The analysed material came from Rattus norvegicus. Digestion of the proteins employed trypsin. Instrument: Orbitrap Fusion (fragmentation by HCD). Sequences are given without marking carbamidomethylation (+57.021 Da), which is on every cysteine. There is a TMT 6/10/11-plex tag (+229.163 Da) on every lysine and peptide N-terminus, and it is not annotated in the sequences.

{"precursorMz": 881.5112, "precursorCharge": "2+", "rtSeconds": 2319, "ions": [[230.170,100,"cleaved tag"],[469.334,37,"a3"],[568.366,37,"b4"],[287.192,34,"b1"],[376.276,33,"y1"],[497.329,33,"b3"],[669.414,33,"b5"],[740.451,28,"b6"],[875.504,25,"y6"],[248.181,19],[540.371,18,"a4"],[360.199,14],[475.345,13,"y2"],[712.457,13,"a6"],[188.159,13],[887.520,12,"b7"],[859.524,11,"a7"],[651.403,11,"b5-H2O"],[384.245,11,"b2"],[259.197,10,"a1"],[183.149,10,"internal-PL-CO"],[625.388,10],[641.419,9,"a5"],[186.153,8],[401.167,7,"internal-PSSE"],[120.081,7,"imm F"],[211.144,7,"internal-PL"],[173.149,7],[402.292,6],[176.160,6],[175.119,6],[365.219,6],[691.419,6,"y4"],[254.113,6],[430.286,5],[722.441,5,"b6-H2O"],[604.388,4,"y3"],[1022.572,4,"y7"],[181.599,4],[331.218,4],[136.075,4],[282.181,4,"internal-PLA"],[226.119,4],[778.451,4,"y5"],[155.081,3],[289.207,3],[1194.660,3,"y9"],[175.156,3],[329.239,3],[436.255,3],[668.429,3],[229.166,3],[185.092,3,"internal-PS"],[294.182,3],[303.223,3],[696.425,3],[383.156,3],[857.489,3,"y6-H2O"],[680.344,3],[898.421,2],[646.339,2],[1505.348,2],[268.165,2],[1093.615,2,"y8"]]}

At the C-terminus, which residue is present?
Residue: lysine (K).

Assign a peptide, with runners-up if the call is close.
GPLATAFPSSEVK [secure]

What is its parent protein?
Centromere/kinetochore protein zw10 homolog (Zw10, Q4V8C2), residues 744 to 756.

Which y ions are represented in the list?
y1, y2, y3, y4, y5, y6, y7, y8 and y9.